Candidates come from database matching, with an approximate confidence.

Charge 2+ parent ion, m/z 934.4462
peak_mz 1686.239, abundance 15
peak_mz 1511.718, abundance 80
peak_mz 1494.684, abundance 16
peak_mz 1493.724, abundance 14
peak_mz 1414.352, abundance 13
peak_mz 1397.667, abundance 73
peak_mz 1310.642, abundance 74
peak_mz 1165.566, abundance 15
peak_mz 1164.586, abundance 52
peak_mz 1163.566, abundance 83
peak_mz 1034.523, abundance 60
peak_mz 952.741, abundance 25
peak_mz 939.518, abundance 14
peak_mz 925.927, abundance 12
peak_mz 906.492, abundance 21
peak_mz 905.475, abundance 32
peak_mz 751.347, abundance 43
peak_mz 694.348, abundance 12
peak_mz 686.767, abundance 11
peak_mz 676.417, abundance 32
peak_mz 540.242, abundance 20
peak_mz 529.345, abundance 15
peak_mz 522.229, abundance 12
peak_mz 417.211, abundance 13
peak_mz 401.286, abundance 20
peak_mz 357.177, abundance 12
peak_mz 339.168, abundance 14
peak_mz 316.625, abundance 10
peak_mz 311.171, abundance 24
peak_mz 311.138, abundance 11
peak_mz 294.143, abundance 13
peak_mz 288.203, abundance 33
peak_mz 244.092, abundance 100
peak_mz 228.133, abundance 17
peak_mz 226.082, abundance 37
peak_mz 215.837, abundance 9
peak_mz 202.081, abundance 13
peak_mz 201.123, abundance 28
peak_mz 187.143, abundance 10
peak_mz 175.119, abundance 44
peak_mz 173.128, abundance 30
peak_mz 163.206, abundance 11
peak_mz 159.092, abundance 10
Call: ENINSFEENDFQILR
Chance of being right: 0.99
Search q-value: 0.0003
Neutral mass: 1866.878 Da
Residues whose order the peaks leave open: E1-N2, N9-D10
Annotation:
y1	175.12
internal NS	202.08
b2-H2O	226.08
internal NI	228.13
b2	244.09
y2	288.20
b3-H2O	339.17
b3	357.18
y3	401.29
y4	529.35
b5-H2O	540.24
y5	676.42
y7	905.48
p-NH3++	925.93
y8	1034.52
y9	1163.57
y10	1310.64
y11	1397.67
y12-NH3	1494.68
y12	1511.72

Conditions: Organism(s): Nicotiana benthamiana. Experimental condition: material: leaf. Digest: trypsin. The fragmentation method was HCD, and the measurements were made on Q Exactive.